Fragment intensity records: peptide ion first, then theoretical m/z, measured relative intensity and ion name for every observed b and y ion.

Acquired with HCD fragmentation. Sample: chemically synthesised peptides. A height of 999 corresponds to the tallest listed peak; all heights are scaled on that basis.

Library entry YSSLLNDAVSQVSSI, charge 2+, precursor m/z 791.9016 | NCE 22
132.102 | 170 = y1,
219.134 | 779 = y2,
306.166 | 710 = y3,
338.135 | 57 = b3,
405.234 | 276 = y4,
451.219 | 89 = b4,
533.293 | 161 = y5,
564.303 | 218 = b5,
620.325 | 999 = y6,
678.346 | 145 = b6,
719.393 | 192 = y7,
790.430 | 122 = y8,
793.373 | 186 = b7,
864.410 | 190 = b8,
963.478 | 606 = b9,
1019.500 | 185 = y10,
1050.510 | 128 = b10,
1132.584 | 135 = y11,
1178.569 | 440 = b11,
1277.637 | 498 = b12,
1364.669 | 201 = b13

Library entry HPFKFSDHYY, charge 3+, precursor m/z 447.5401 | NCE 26
182.081 | 452 = y1,
235.119 | 277 = b2,
255.645 | 16 = b4²⁺,
329.179 | 113 = b5²⁺,
345.145 | 341 = y2,
372.695 | 13 = b6²⁺,
382.187 | 64 = b3,
430.208 | 225 = b7²⁺,
480.217 | 52 = y7²⁺,
482.203 | 55 = y3,
498.738 | 868 = b8²⁺,
510.282 | 36 = b4,
553.751 | 80 = y8²⁺,
580.270 | 417 = b9²⁺,
597.230 | 60 = y4,
602.277 | 999 = y9²⁺,
684.262 | 303 = y5,
831.331 | 181 = y6,
859.410 | 192 = b7,
959.426 | 121 = y7,
1106.494 | 49 = y8

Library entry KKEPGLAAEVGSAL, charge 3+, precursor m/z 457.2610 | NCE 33
129.102 | 96 = b2²⁺,
132.102 | 999 = y1,
203.139 | 298 = y2,
242.150 | 13 = b4²⁺,
257.197 | 27 = b2,
290.171 | 12 = y3,
327.203 | 22 = b6²⁺,
347.193 | 3 = y4,
362.721 | 40 = b7²⁺,
386.240 | 60 = b3,
398.240 | 110 = b8²⁺,
446.261 | 5 = y5,
462.761 | 392 = b9²⁺,
512.295 | 131 = b10²⁺,
540.806 | 118 = b11²⁺,
584.322 | 128 = b12²⁺,
619.841 | 46 = b13²⁺,
653.398 | 53 = b6,
724.435 | 53 = b7,
795.472 | 53 = b8,
924.515 | 127 = b9,
1023.583 | 15 = b10,
1080.605 | 19 = b11

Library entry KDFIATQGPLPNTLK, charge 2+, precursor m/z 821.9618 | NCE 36
147.113 | 106 = y1,
244.129 | 239 = b2,
260.197 | 80 = y2,
361.245 | 122 = y3,
391.198 | 204 = b3,
475.287 | 62 = y4,
504.282 | 107 = b4,
572.340 | 999 = y5,
575.319 | 65 = b5,
676.366 | 67 = b6,
685.424 | 13 = y6,
692.367 | 15 = b13²⁺,
782.477 | 149 = y7,
804.425 | 64 = b7,
839.499 | 367 = y8,
861.446 | 73 = b8,
958.499 | 18 = b9,
967.557 | 58 = y9,
1068.605 | 202 = y10,
1071.583 | 155 = b10,
1139.642 | 312 = y11,
1252.726 | 53 = y12,
1399.794 | 19 = y13

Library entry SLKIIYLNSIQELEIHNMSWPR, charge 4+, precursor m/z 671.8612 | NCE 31
175.119 | 105 = y1,
201.123 | 187 = b2,
272.172 | 410 = y2,
329.218 | 76 = b3,
359.729 | 43 = b6²⁺,
416.271 | 49 = b7²⁺,
442.302 | 386 = b4,
458.251 | 145 = y3,
464.216 | 410 = y7²⁺,
473.292 | 102 = b8²⁺,
513.917 | 33 = y12³⁺,
516.808 | 188 = b9²⁺,
520.758 | 335 = y8²⁺,
545.283 | 290 = y4,
555.386 | 502 = b5,
585.280 | 171 = y9²⁺,
641.822 | 490 = y10²⁺,
676.324 | 217 = y5,
706.343 | 642 = y11²⁺,
718.450 | 824 = b6,
770.372 | 999 = y12²⁺,
790.366 | 593 = y6,
826.914 | 280 = y13²⁺,
831.534 | 454 = b7,
870.430 | 255 = y14²⁺,
927.425 | 967 = y7,
945.577 | 133 = b8,
1032.609 | 233 = b9,
1040.509 | 293 = y8,
1169.552 | 249 = y9,
1282.636 | 173 = y10,
1411.679 | 68 = y11,
1539.737 | 46 = y12